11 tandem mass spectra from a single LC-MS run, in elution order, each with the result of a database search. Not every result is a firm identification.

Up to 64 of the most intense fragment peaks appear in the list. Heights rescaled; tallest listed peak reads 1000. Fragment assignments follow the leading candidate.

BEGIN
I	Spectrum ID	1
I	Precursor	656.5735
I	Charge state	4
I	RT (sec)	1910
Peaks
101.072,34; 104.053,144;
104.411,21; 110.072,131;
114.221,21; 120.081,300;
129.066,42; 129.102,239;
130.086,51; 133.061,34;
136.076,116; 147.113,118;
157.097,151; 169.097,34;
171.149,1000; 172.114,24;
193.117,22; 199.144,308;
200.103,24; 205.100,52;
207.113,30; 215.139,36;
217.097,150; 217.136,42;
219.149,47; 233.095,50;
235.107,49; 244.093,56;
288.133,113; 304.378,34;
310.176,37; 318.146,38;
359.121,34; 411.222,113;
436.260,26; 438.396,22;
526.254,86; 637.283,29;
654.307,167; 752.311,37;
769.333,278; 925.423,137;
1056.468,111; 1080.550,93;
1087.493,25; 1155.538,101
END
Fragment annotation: 147.113 (y1), 310.176 (y2), 411.222 (y3), 526.254 (y4), 654.307 (y5), 769.333 (y6), 925.423 (y8), 1056.468 (y9), 1155.538 (y10), 199.144 (b2), 129.102 (y1-H2O), 130.086 (y1-NH3), 637.283 (y5-NH3), 752.311 (y6-NH3), 1087.493 (y20-NH3 2+), 171.149 (a2), 157.097 (internal-GV), 169.097 (internal-AP), 207.113 (internal-FS-CO), 215.139 (internal-TI), 217.097 (internal-FS-H2O), 235.107 (internal-FS), 244.093 (internal-N[Deamidated]Q), 359.121 (internal-N[Deamidated]QD), 101.072 (imm. Q), 104.053 (imm. M), 110.072 (imm. H), 120.081 (imm. F), 136.076 (imm. Y)
Possible sequences:
#1 VVFSAPAKDDSHTIVMGVN[Deamidated]QDTYK (strong, 85%)
#2 VVFSAPAKDDSHTIVMGVNQ[Deamidated]DTYK (very weak, 5%)
The fragments leave the site open.
Chemical formula: C115H179N29O39S
Precursor neutral mass: 2622.265 Da

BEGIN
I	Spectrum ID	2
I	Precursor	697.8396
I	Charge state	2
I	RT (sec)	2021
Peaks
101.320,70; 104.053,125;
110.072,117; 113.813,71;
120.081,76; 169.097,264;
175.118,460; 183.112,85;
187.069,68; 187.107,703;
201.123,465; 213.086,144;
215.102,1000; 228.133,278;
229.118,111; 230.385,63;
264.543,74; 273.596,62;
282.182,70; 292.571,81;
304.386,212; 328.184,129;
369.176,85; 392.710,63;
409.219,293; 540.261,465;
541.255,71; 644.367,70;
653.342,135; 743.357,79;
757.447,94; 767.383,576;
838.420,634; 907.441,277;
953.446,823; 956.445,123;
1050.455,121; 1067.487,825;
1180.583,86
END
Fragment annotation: 175.118 (y1), 409.219 (y3), 540.261 (y4), 653.342 (y5), 767.383 (y6), 838.420 (y7), 953.446 (y8), 1067.487 (y9), 1180.583 (y10), 215.102 (b2), 328.184 (b3), 1050.455 (y9-NH3), 187.107 (a2), 187.069 (internal-N[Deamidated]A), 201.123 (internal-DI-CO), 228.133 (internal-IN), 229.118 (internal-DI), 104.053 (imm. M)
Possible sequences:
#1 VDINN[Deamidated]ANIMAYR (very strong, 99%)
Chemical formula: C59H95N17O20S
Precursor neutral mass: 1393.665 Da

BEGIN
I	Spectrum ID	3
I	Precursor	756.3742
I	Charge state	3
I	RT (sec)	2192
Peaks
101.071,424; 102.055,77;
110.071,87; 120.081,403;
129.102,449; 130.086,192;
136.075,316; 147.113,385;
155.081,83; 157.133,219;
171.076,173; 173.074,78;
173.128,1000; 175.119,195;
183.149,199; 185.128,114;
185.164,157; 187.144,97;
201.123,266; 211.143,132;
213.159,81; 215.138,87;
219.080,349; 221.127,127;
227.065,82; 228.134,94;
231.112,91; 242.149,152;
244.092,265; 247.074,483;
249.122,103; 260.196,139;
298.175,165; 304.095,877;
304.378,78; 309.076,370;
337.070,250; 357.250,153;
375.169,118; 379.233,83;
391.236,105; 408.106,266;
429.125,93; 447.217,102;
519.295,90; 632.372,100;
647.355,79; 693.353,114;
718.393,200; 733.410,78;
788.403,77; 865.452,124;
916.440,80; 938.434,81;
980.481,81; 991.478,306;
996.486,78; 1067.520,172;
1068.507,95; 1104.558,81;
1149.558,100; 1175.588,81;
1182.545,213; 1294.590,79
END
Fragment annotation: 147.113 (y1), 788.403 (y7), 247.074 (b2), 304.095 (b3), 129.102 (y1-H2O), 130.086 (y1-NH3), 201.123 (y2-NH3), 219.080 (a2), 298.175 (internal-PLS), 101.071 (imm. Q), 102.055 (imm. E), 110.071 (imm. H), 136.075 (imm. Y)
Possible sequences:
#1 DMGVPLSVLEQ[Deamidated]THAAHYQAAK (weak, 50%)
#2 DMGVPLSVLEQTHAAHYQAAK via the M+1 peak (very weak, 10%)
#3 anything else (weak, 40%)
Either deamidation, or the instrument picked a heavier isotope.
Precursor neutral mass: 2266.101 Da

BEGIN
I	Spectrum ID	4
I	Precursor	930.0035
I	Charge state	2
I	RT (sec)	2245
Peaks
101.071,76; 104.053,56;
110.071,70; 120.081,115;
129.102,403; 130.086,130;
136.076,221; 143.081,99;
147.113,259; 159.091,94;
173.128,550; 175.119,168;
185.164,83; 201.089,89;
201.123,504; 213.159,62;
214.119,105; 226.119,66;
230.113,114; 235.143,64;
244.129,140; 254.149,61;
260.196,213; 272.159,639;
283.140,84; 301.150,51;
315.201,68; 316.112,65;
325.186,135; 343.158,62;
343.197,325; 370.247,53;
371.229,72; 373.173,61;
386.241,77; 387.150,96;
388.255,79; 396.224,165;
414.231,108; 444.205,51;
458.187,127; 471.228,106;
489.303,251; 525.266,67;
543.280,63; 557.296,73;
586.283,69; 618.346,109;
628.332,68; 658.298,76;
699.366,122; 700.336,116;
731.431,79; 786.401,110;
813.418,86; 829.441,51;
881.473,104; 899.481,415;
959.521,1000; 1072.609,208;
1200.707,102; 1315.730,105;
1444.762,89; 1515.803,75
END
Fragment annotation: 147.113 (y1), 260.196 (y2), 388.255 (y3), 489.303 (y4), 618.346 (y5), 731.431 (y6), 959.521 (y8), 1072.609 (y9), 1200.707 (y10), 1315.730 (y11), 1444.762 (y12), 1515.803 (y13), 829.441 (y15 2+), 201.123 (b2), 272.159 (b3), 343.197 (b4), 414.231 (b5), 543.280 (b6), 658.298 (b7), 786.401 (b8), 899.481 (b9), 129.102 (y1-H2O), 130.086 (y1-NH3), 370.247 (y3-H2O), 371.229 (y3-NH3), 254.149 (b3-H2O), 325.186 (b4-H2O), 396.224 (b5-H2O), 525.266 (b6-H2O), 881.473 (b9-H2O), 173.128 (a2), 315.201 (a4), 386.241 (a5), 143.081 (internal-AA), 214.119 (internal-AAA), 230.113 (internal-TQ), 244.129 (internal-DK), 316.112 (internal-AED), 343.158 (internal-AAAE), 373.173 (internal-EDK), 387.150 (internal-AAED), 444.205 (internal-AEDK), 471.228 (internal-PMLE), 700.336 (internal-PMLETQ), 101.071 (imm. Q), 104.053 (imm. M)
Possible sequences:
#1 SIAAAEDKIPMLETQLK via the M+1 peak (very strong, 99%)
Chemical formula: C81H140N20O27S
Precursor neutral mass: 1857.992 Da (M+1 peak)

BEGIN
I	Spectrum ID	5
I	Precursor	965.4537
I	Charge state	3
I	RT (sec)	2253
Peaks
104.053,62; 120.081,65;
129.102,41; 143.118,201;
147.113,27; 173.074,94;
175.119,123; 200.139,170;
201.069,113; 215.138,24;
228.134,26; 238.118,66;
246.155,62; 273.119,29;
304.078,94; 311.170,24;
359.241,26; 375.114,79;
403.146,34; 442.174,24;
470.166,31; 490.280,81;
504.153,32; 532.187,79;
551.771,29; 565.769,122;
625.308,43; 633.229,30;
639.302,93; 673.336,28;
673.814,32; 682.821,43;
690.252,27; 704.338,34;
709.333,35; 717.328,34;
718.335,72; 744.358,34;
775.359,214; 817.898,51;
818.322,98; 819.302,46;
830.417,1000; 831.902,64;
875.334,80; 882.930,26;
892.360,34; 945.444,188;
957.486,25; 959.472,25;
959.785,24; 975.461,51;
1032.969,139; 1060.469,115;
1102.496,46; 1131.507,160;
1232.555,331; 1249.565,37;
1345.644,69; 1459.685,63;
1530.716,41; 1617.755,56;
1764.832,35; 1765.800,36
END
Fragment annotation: 175.119 (y1), 246.155 (y2), 359.241 (y3), 490.280 (y4), 830.417 (y7), 945.444 (y8), 1060.469 (y9), 1131.507 (y10), 1232.555 (y11), 1345.644 (y12), 1459.685 (y13), 1530.716 (y14), 1617.755 (y15), 1764.832 (y16), 565.769 (b11 2+), 639.302 (b12 2+), 682.821 (b13 2+), 718.335 (b14 2+), 775.359 (b15 2+), 831.902 (b16 2+), 975.461 (b19 2+), 1032.969 (b20 2+), 673.814 (b13-H2O 2+), 709.333 (b14-H2O 2+), 959.785 (prec-NH3 3+), 200.139 (internal-NI-CO), 215.138 (internal-IT), 228.134 (internal-NI), 273.119 (internal-SAN), 403.146 (internal-TADD), 104.053 (imm. M), 120.081 (imm. F)
Possible sequences:
#1 MAMT[Dehydrated]ETGQGKLFSANITADDPNEMIAR (very weak, 35%)
#2 MAMTET[Dehydrated]GQGKLFSANITADDPNEMIAR (very weak, 35%)
#3 MAMTE[Dehydrated]TGQGKLFSANITADDPNEMIAR (very weak, 10%)
#4 anything else (very weak, 20%)
The fragments leave the site open.
Precursor neutral mass: 2893.339 Da

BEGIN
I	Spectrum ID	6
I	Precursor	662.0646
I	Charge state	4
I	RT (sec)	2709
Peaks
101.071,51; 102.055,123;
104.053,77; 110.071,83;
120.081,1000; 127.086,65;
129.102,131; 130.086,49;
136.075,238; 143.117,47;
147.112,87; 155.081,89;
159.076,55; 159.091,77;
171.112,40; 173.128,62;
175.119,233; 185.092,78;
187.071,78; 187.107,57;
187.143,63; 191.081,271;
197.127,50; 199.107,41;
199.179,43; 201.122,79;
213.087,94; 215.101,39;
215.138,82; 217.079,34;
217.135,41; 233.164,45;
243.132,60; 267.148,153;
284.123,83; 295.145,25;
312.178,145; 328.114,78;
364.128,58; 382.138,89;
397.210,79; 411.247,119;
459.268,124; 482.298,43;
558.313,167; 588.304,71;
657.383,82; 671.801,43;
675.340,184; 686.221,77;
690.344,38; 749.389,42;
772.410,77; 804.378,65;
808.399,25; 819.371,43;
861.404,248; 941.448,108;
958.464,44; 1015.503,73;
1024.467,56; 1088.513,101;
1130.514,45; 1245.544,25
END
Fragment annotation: no ion series assigned
Possible sequences: no confident match
Precursor neutral mass: 2644.229 Da

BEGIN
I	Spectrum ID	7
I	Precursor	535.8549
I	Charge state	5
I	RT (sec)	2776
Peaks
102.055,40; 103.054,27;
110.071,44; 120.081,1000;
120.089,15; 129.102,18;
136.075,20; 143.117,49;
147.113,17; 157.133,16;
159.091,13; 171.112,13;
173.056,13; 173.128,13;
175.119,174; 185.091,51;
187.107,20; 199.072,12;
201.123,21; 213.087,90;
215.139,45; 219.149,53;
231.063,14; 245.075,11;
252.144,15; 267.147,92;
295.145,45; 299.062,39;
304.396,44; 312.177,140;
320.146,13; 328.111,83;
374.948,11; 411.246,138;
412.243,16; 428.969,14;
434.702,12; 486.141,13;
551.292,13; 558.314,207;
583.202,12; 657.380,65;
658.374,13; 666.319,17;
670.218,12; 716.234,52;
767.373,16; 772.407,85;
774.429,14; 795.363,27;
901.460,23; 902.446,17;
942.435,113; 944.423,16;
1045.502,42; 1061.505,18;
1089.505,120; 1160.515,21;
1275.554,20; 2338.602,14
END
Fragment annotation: no ion series assigned
Possible sequences: no peptide assigned
Precursor neutral mass: 2674.238 Da

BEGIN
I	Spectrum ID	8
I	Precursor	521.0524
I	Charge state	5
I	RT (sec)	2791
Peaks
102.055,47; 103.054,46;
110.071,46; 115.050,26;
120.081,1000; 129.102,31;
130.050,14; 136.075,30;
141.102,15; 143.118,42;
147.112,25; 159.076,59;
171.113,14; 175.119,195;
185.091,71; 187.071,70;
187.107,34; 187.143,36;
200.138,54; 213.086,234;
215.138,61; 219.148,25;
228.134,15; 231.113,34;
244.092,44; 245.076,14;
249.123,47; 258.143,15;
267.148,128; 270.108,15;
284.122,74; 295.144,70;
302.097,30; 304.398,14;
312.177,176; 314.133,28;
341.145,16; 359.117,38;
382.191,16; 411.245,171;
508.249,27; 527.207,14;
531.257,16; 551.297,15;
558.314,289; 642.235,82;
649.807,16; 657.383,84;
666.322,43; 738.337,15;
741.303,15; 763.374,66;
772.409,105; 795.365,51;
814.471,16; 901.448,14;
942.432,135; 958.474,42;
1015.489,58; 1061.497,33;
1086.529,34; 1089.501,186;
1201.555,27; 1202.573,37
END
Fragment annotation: no ion series assigned
Possible sequences: unidentified
Precursor neutral mass: 2600.226 Da

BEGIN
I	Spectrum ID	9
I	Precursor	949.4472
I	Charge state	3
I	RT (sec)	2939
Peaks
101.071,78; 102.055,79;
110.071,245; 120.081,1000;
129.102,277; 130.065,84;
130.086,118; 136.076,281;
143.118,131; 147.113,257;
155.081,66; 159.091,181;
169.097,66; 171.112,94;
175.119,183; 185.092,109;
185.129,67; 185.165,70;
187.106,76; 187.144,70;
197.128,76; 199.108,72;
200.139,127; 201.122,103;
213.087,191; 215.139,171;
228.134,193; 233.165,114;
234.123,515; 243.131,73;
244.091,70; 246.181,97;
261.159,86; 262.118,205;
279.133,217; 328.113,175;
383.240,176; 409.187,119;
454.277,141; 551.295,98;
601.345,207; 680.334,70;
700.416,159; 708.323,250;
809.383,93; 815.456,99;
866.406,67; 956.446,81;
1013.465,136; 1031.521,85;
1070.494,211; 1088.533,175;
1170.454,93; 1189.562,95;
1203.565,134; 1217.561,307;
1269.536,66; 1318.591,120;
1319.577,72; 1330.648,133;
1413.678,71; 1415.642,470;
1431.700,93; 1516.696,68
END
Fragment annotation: 147.113 (y1), 246.181 (y2), 383.240 (y3), 454.277 (y4), 601.345 (y5), 700.416 (y6), 1031.521 (y9), 1088.533 (y10), 1203.565 (y11), 1318.591 (y12), 1415.642 (y13), 708.323 (y13 2+), 1516.696 (y14), 262.118 (b2), 409.187 (b3), 809.383 (b6), 866.406 (b7), 1013.465 (b8), 1070.494 (b9), 1217.561 (b10), 1330.648 (b11), 1431.700 (b12), 129.102 (y1-H2O), 130.086 (y1-NH3), 1413.678 (b12-H2O), 234.123 (a2), 1189.562 (a10), 171.112 (internal-TP-CO), 185.092 (internal-PD-CO), 187.144 (internal-IT-CO), 197.128 (internal-IT-H2O), 199.108 (internal-TP), 213.087 (internal-PD), 215.139 (internal-IT), 233.165 (internal-FI-CO), 261.159 (internal-FI), 328.113 (internal-PDD), 102.055 (imm. E), 110.071 (imm. H), 120.081 (imm. F)
Possible sequences:
#1 NFFEE[Methyl]KGFGFITPDDGSEDVFAHVK (very weak, 35%)
#2 NFFE[Methyl]EKGFGFITPDDGSEDVFAHVK (very weak, 35%)
#3 NFFEEK[Methyl]GFGFITPDDGSEDVFAHVK (very weak, 25%)
The fragments leave the site open.
Precursor neutral mass: 2845.320 Da

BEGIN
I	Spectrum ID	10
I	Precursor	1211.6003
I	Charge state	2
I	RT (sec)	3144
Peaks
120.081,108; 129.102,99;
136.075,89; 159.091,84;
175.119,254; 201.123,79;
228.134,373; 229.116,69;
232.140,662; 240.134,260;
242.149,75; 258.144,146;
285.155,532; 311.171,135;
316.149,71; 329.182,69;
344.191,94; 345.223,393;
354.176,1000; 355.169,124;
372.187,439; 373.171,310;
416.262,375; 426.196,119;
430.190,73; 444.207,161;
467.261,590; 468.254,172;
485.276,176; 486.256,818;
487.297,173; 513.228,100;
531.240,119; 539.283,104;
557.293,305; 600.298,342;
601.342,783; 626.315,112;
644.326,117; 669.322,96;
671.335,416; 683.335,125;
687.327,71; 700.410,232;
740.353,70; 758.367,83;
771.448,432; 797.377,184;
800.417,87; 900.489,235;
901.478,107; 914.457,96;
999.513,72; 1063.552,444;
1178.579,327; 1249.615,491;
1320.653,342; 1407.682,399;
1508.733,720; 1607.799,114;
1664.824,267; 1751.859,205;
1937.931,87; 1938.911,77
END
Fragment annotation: 175.119 (y1), 232.140 (y2), 345.223 (y3), 416.262 (y4), 487.297 (y5), 601.342 (y6), 700.410 (y7), 771.448 (y8), 900.489 (y9), 1063.552 (y10), 1178.579 (y11), 1249.615 (y12), 1320.653 (y13), 1407.682 (y14), 1508.733 (y15), 1607.799 (y16), 1664.824 (y17), 1751.859 (y18), 1937.931 (y20), 228.134 (b2), 285.155 (b3), 372.187 (b4), 485.276 (b5), 600.298 (b6), 671.335 (b7), 758.367 (b8), 914.457 (b10), 354.176 (b4-H2O), 467.261 (b5-H2O), 740.353 (b8-H2O), 797.377 (b9-H2O), 344.191 (a4), 201.123 (internal-SI), 229.116 (internal-ID), 240.134 (internal-IGS-H2O), 242.149 (internal-ALG), 258.144 (internal-IGS), 316.149 (internal-SID), 373.171 (internal-GSID), 136.075 (imm. Y)
Possible sequences:
#1 [Carbamyl]-AIGSIDASGVTSAADYEAVNAALGR (strong, 90%)
Chemical formula: C101H164N30O39
Precursor neutral mass: 2421.186 Da

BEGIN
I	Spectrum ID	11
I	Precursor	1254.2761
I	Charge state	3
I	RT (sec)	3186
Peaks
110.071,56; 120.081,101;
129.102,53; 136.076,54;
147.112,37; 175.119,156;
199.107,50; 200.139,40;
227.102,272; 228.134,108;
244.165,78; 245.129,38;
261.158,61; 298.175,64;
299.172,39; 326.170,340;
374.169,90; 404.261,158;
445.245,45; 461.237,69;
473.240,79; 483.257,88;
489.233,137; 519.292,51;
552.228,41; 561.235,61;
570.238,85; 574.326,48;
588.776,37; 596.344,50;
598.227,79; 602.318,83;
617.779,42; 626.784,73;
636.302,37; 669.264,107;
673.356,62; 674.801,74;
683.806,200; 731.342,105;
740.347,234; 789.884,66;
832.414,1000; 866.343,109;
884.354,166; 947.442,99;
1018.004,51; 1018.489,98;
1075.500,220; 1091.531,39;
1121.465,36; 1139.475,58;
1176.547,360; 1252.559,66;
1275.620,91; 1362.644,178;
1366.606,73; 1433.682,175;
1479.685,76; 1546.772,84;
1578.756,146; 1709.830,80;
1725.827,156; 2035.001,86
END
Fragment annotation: 175.119 (y1), 404.261 (y3), 519.292 (y4), 832.414 (y7), 947.442 (y8), 1075.500 (y10), 1176.547 (y11), 588.776 (y11 2+), 1275.620 (y12), 1362.644 (y13), 1433.682 (y14), 1546.772 (y15), 1709.830 (y16), 2035.001 (y19), 1018.004 (y19 2+), 1091.531 (y20 2+), 884.354 (b9), 1139.475 (b12), 570.238 (b12 2+), 1252.559 (b13), 626.784 (b13 2+), 1366.606 (b14), 683.806 (b14 2+), 1479.685 (b15), 740.347 (b15 2+), 1578.756 (b16), 789.884 (b16 2+), 1725.827 (b17), 866.343 (b9-H2O), 1121.465 (b12-H2O), 561.235 (b12-H2O 2+), 617.779 (b13-H2O 2+), 674.801 (b14-H2O 2+), 731.342 (b15-H2O 2+), 199.107 (internal-PE-CO), 200.139 (internal-LN-CO), 227.102 (internal-PE), 228.134 (internal-LN), 245.129 (internal-FP), 299.172 (internal-ALN), 326.170 (internal-PEV), 374.169 (internal-FPE), 473.240 (internal-VFPE), 483.257 (internal-PSALN), 489.233 (internal-PEVY), 596.344 (internal-PSALNI), 602.318 (internal-PEVYL), 673.356 (internal-PEVYLA), 110.071 (imm. H), 120.081 (imm. F), 136.076 (imm. Y)
Possible sequences:
#1 EMAAHAEGSPSALNIVFPEVYLASVTGADPSEDTKR via the M+1 peak (very strong, 98%)
Chemical formula: C163H255N43O57S
Precursor neutral mass: 3759.806 Da (M+1 peak)

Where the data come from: The material is from Prorocentrum donghaiense. Trypsin digestion, Strata-X C18 desalting, high-pH reversed-phase fractionation into 10 fractions, each analysed twice by nano-LC-MS/MS on a Q Exactive HF, data-dependent top-30 acquisition, label-free. Sample details: material: cells (field phytoplankton); setting: coastal sea, dinoflagellate bloom area; extract: tryptic peptides, high-pH reversed-phase fraction. Protease used: trypsin. Note that the data were acquired on Q Exactive HF with HCD fragmentation.